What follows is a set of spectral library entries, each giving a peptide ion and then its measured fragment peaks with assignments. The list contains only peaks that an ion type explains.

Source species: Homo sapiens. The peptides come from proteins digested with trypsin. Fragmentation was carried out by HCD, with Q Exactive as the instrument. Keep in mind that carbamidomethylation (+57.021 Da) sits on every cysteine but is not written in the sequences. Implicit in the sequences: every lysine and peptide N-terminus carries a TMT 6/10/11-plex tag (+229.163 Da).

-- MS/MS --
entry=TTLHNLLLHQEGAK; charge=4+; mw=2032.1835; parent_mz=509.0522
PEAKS
230.17 (72) whole tag;
266.12 (9) int. HQ;
331.22 (14) b(1);
341.22 (12) int. NLL;
341.71 (38) b(4)++;
376.28 (72) y(1);
398.73 (100) b(5)++;
432.26 (62) b(2);
447.31 (10) y(2);
449.75 (26) y(6)++;
455.27 (68) b(6)++;
504.33 (50) y(3);
511.81 (11) b(7)++;
517.35 (29) a(3);
545.35 (72) b(3);
615.37 (12) y(4)-H2O;
633.38 (39) y(4);
744.41 (30) y(5)-NH3;
761.43 (12) y(5);
909.53 (10) b(6)
Conf.: confident, 99%

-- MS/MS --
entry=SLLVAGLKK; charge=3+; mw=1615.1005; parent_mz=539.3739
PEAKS
230.17 (100) whole tag;
289.21 (10) a(1);
317.20 (30) b(1);
376.27 (48) y(1);
402.29 (16) a(2);
430.29 (37) b(2);
452.32 (13) y(4)++;
487.84 (21) y(5)++;
515.38 (12) a(3);
537.37 (21) y(6)++;
543.37 (44) b(3);
593.92 (17) y(7)++;
620.92 (6) b(8)++;
642.44 (19) b(4);
650.46 (11) y(8)++;
713.48 (12) b(5);
733.54 (6) y(2);
770.50 (14) b(6);
883.59 (11) b(7);
903.63 (20) y(4);
974.68 (18) y(5);
1073.74 (11) y(6)
Conf.: confident, 99%

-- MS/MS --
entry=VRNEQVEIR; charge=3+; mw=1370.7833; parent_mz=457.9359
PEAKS
158.09 (30) y(1)-NH3;
175.12 (100) y(1);
230.17 (82) whole tag;
243.17 (12) b(2)++;
271.18 (13) y(2)-NH3;
288.20 (100) y(2);
301.24 (14) a(1);
329.24 (20) b(1);
364.72 (27) b(4)++;
417.25 (27) y(3);
428.75 (58) b(5)++;
468.31 (12) b(2)-NH3;
478.28 (20) b(6)++;
516.31 (26) y(4);
542.80 (49) b(7)++;
582.36 (32) b(3)-NH3;
627.35 (15) y(5)-NH3;
644.37 (14) y(5);
711.40 (16) b(4)-NH3;
856.48 (13) b(5)
Conf.: confident, 99%